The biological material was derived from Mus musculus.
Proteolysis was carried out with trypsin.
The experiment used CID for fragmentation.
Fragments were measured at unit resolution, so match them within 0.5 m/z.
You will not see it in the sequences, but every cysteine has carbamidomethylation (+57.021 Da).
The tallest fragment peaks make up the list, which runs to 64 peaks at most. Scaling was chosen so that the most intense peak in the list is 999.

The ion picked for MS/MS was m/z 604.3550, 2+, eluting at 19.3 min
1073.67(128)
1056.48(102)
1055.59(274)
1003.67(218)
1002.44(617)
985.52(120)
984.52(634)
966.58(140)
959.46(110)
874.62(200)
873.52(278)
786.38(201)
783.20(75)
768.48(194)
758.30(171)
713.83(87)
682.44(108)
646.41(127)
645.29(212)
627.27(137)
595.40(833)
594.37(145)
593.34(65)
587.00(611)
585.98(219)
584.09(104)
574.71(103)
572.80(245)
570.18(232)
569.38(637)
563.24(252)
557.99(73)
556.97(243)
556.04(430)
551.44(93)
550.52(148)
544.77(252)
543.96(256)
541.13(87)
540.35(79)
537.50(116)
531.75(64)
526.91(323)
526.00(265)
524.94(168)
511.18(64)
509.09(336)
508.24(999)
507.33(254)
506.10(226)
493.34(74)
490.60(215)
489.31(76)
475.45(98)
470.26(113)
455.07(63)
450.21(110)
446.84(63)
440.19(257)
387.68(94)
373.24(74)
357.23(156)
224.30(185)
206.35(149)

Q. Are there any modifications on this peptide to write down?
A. Yes, namely a heavy SILAC label on K2, a heavy SILAC label on K7 and a heavy SILAC label on K11.

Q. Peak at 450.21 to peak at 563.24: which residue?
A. The gap comes to 113.03. The residue that fits is leucine or isoleucine (L/I), residue mass 113.08.

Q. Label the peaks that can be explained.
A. 224.30 = y2; 440.19 = y4; 645.29 = y6; 758.30 = y7; 873.52 = y8; 1002.44 = y9; 450.21 = b4; 563.24 = b5; 768.48 = b7; 984.52 = b9; 1055.59 = b10; 966.58 = b9-H2O; 595.40 = precursor-H2O++; 874.62 = y8 isotope; 985.52 = b9 isotope; 1056.48 = b10 isotope

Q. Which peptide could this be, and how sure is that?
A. AK[+6.0201]EDLAK[+6.0201]SEAK[+6.0201]
Chance of being right: 99%

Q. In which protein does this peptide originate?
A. Myosin-4 (Myh4, Q5SX39), residues 863 to 873.

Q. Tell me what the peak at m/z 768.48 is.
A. The ion b7 accounts for m/z 768.48: the first 7 residues (AKEDLAK), charge 1+.

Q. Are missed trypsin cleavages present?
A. No missed cleavages.